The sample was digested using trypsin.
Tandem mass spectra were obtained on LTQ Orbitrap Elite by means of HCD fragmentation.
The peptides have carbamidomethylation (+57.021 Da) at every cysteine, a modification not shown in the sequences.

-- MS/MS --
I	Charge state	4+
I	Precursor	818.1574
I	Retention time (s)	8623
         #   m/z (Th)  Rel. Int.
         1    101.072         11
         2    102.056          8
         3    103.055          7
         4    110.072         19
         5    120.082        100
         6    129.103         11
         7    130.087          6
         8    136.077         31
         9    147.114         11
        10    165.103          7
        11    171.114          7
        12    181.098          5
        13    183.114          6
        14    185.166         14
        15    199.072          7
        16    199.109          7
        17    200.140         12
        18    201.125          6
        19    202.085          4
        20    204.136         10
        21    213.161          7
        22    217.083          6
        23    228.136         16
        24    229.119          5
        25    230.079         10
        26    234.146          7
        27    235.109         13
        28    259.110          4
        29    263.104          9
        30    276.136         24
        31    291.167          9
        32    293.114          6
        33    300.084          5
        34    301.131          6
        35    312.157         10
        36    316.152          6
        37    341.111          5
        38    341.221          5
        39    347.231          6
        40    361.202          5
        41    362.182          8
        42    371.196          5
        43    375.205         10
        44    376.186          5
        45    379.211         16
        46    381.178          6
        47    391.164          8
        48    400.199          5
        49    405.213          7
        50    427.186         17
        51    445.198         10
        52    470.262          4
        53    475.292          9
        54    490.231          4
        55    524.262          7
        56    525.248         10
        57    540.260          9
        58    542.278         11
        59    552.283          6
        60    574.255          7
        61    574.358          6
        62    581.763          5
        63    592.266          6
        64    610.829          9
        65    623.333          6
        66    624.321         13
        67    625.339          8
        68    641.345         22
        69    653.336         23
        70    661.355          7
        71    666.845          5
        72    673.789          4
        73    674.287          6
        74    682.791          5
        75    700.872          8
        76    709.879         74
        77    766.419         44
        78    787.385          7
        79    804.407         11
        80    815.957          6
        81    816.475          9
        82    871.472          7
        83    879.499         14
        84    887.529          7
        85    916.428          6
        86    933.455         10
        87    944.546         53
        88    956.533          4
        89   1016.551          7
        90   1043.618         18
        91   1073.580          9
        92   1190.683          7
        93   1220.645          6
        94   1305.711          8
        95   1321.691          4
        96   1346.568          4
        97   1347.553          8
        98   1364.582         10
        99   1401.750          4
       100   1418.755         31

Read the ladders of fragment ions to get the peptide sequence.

For the precursor at m/z 818.1574 in charge state 4+, the neutral mass is 3268.600 Da.

y series, C-terminal end first, starting from the mass of water plus a proton (19.018):
y1 147.114: +128.096 = K
y2 204.136: +57.022 = G
y3 291.167: +87.031 = S
y4 405.213: +114.046 = N
y5 552.283: +147.070 = F
y6 653.336: +101.053 = T
y7 766.419: +113.083 = L/I
y8 879.499: +113.080 = L/I
y9 1016.551: +137.052 = H
y10 1073.580: +57.029 = G
y11 1220.645: +147.065 = F
y12 1321.691: +101.046 = T
y13 1418.755: +97.064 = P
From the last y ion up to MH+: 1850.85 = residues not identified by this step

Starting from a proton (1.007), the b series reads from the N-terminus:
b(n) 379.211: +378.204 = residues not identified by this step
b(n) 542.278: +163.067 = Y
b(n) 641.345: +99.067 = V
b(n) 804.407: +163.062 = Y
b(n) 933.455: +129.048 = E
b(n) 1364.582: +431.127 = residues not identified by this step

Across the two ladders, b 1364.582 to the complement of y 1418.755: 487.28 = residues not identified by this step

Result: (378.204 Da)YVYE(431.127 Da)(487.28 Da)PTFGHLLTFNSGK, incomplete where a mass is shown. I and L are not distinguished.

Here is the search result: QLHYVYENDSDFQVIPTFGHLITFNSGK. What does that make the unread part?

The gap of 378.204 is QLH, calculated 378.202.
The gap of 431.127 is NDSD, calculated 431.129.
The gap of 487.28 is FQVI, calculated 487.279.
The peptide's calculated mass is 3268.583 Da.

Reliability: 99%
Annotated peaks:
101.072 → a1
102.056 → immonium E
110.072 → immonium H
120.082 → immonium F
129.103 → y1-H2O
130.087 → y1-NH3
136.077 → immonium Y
147.114 → y1
171.114 → internal-PT-CO
181.098 → internal-PT-H2O
185.166 → internal-VI-CO
199.109 → internal-PT
200.140 → internal-QV-CO
202.085 → internal-NS
204.136 → y2
213.161 → internal-VI
228.136 → internal-QV
230.079 → internal-ND
235.109 → internal-DF-CO
263.104 → internal-DF
276.136 → internal-FQ
291.167 → y3
293.114 → internal-YE
301.131 → internal-HY
341.221 → internal-QVI
361.202 → b3-H2O
362.182 → b3-NH3
375.205 → internal-FQV
379.211 → b3
391.164 → internal-DFQ
400.199 → internal-HYV
405.213 → y4
490.231 → internal-DFQV
524.262 → b4-H2O
525.248 → b4-NH3
540.260 → internal-PTFGH
542.278 → b4
552.283 → y5
581.763 → b9++
610.829 → y11++
623.333 → b5-H2O
624.321 → b5-NH3
641.345 → b5
653.336 → y6
661.355 → y12++
673.789 → b11-H2O++
674.287 → b11-NH3++
682.791 → b11++
700.872 → y13-H2O++
709.879 → y13++
766.419 → y7
787.385 → b6-NH3
804.407 → b6
815.957 → y15++
871.472 → y16-NH3++
879.499 → y8
916.428 → b7-NH3
933.455 → b7
1016.551 → y9
1073.580 → y10
1220.645 → y11
1321.691 → y12
1346.568 → b11-H2O
1347.553 → b11-NH3
1364.582 → b11
1418.755 → y13
Another precursor seems to contribute: ESLDFVGAELVQLSK, 2+, precursor 817.94. Ions: b2 217.083, y2 234.146, y3 347.231, b4 445.198, y4 475.292, y5 574.358, b5 592.266, y8 887.529, y9 944.546, y10 1043.618, y11 1190.683, y12 1305.711